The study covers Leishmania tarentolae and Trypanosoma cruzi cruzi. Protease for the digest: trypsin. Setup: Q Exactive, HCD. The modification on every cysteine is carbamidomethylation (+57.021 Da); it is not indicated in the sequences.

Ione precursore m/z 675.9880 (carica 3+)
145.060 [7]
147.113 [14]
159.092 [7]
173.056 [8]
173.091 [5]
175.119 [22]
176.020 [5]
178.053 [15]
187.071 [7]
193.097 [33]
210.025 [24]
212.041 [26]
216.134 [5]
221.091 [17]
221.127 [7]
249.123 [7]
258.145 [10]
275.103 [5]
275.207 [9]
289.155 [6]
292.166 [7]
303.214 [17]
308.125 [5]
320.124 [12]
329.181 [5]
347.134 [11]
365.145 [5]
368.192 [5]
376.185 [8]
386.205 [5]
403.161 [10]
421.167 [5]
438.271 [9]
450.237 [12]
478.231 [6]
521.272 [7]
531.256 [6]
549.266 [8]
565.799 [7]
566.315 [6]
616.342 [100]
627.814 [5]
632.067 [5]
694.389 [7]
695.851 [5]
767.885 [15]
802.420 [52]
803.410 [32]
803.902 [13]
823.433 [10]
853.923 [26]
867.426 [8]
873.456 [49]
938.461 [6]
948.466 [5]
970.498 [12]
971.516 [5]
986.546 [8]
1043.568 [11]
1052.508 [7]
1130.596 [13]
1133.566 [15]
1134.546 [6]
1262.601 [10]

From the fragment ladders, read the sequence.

Charge 3+ and m/z 675.9880 put the neutral mass of the precursor at 2024.942 Da.

y ladder (C-terminus first), start = water + proton (19.018):
y1 147.113: +128.095 = K
y2 275.207: +128.094 = K
y3 438.271: +163.064 = Y
y5 694.389: +256.118 = a gap consistent with Q + Q
y6 823.433: +129.044 = E
y7 970.498: +147.065 = F
y8 1133.566: +163.068 = Y
y9 1262.601: +129.035 = E
Gap between the last y ion and the whole peptide (MH+): 763.35 = an open gap

b series | from N-terminus | start H+ (1.007):
b2 173.056: +172.049 = a gap (could be D + G, in either order)
b3 320.124: +147.068 = F
b4 421.167: +101.043 = T

b 421.167 plus y 1262.601 differs from the neutral mass plus two protons by 343.19 = an open gap

So far the sequence reads [172.049 Da]FT[343.19 Da]EYFE[256.118 Da]YKK, with masses in place of the unread parts.

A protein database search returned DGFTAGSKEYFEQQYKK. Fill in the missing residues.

DG weighs 172.048, for the gap of 172.049.
AGSK weighs 343.186, for the gap of 343.19.
QQ weighs 256.117, for the gap of 256.118.
Total: 2024.948 Da calculated, 2024.942 Da from the precursor.

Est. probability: 0.99
What each peak is: 145.060 a2, 147.113 y1, 173.056 b2, 275.207 y2, 320.124 b3, 403.161 b4-H2O, 421.167 b4, 438.271 y3, 694.389 y5, 695.851 y10++, 767.885 y12++, 803.410 y13++, 823.433 y6, 853.923 y14++, 970.498 y7, 1133.566 y8, 1262.601 y9